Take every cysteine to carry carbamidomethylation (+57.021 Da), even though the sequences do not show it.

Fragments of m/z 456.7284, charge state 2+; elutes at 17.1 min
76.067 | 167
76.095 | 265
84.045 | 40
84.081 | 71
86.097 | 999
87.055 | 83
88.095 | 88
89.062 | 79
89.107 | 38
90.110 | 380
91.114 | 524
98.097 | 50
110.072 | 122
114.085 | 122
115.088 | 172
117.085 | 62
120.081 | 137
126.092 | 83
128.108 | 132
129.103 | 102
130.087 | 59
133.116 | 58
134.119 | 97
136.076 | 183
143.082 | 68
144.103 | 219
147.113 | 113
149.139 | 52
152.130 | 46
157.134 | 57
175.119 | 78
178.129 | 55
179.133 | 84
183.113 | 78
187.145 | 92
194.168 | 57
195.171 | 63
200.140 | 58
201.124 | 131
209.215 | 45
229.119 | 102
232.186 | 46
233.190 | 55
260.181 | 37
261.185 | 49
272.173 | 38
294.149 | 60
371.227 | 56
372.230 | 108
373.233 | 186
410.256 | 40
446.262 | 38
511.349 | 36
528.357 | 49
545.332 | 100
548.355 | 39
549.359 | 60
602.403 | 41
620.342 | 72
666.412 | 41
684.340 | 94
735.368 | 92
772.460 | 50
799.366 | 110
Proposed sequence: LDYNLM(+15.99)K
Estimated confidence: 95%
Mods: oxidation on M6 | Molecular formula: C40H65N9O13S | Share of listed intensity explained: 32% | Measured neutral mass: 911.442 Da
Fragment annotation:
76.067 | 167 [?]
76.095 | 265 [?]
84.045 | 40 [?]
84.081 | 71 [immonium K-NH3]
86.097 | 999 [immonium L/I]
87.055 | 83 [immonium N]
88.095 | 88 [?]
89.062 | 79 [?]
89.107 | 38 [?]
90.110 | 380 [?]
91.114 | 524 [?]
98.097 | 50 [?]
110.072 | 122 [?]
114.085 | 122 [?]
115.088 | 172 [?]
117.085 | 62 [?]
120.081 | 137 [?]
126.092 | 83 [?]
128.108 | 132 [?]
129.103 | 102 [y1-H2O]
130.087 | 59 [y1-NH3]
133.116 | 58 [?]
134.119 | 97 [?]
136.076 | 183 [immonium Y]
143.082 | 68 [?]
144.103 | 219 [?]
147.113 | 113 [y1]
149.139 | 52 [?]
152.130 | 46 [?]
157.134 | 57 [?]
175.119 | 78 [?]
178.129 | 55 [?]
179.133 | 84 [?]
183.113 | 78 [?]
187.145 | 92 [?]
194.168 | 57 [?]
195.171 | 63 [?]
200.140 | 58 [?]
201.124 | 131 [a2]
209.215 | 45 [?]
229.119 | 102 [b2]
232.186 | 46 [?]
233.190 | 55 [?]
260.181 | 37 [?]
261.185 | 49 [?]
272.173 | 38 [?]
294.149 | 60 [y2]
371.227 | 56 [?]
372.230 | 108 [?]
373.233 | 186 [?]
410.256 | 40 [?]
446.262 | 38 [?]
511.349 | 36 [?]
528.357 | 49 [?]
545.332 | 100 [?]
548.355 | 39 [?]
549.359 | 60 [?]
602.403 | 41 [?]
620.342 | 72 [y5-CH4SO]
666.412 | 41 [?]
684.340 | 94 [y5]
735.368 | 92 [y6-CH4SO]
772.460 | 50 [?]
799.366 | 110 [y6]

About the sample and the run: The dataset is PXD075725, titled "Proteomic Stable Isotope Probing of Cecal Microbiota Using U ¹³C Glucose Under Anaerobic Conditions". The proteins underwent trypsin digestion. Peptides were fragmented with HCD and the spectra were recorded on Orbitrap Fusion Lumos.